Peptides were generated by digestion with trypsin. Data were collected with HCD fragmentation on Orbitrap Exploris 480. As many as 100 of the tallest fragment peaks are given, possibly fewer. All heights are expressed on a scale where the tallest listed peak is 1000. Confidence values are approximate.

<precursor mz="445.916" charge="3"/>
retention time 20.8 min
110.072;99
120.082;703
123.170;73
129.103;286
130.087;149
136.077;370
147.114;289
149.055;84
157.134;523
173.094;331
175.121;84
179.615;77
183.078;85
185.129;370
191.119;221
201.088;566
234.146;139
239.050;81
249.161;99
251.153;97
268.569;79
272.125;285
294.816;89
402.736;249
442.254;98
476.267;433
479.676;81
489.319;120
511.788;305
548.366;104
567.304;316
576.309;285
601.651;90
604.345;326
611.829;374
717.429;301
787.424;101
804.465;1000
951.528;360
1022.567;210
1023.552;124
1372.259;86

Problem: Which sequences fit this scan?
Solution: LAEAFSLDRVSK
Reliability: firm, 99%

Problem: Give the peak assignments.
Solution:
* 120.082 = Imm-F
* 129.103 = y1-H2O
* 130.087 = y1-NH3
* 147.114 = y1
* 157.134 = a2
* 173.094 = int AE-CO
* 183.078 = int AE-H2O
* 185.129 = b2
* 201.088 = int AE
* 234.146 = y2
* 272.125 = int AEA
* 402.736 = y7++
* 476.267 = y8++
* 489.319 = y4
* 511.788 = y9++
* 567.304 = y10-H2O++
* 576.309 = y10++
* 604.345 = y5
* 611.829 = y11++
* 717.429 = y6
* 804.465 = y7
* 951.528 = y8
* 1022.567 = y9

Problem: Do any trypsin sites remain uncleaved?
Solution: It contains 1, located after R9.

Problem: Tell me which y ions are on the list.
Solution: y1, y2, y4, y5, y6, y7, y8, y9, y10 and y11.

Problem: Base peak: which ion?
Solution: m/z 804.465 corresponds to y7, i.e. the last 7 residues (SLDRVSK), charge 1+.

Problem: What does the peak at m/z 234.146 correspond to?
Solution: The identity of the m/z 234.146 peak is y2: the last 2 residues (SK), charge 1+.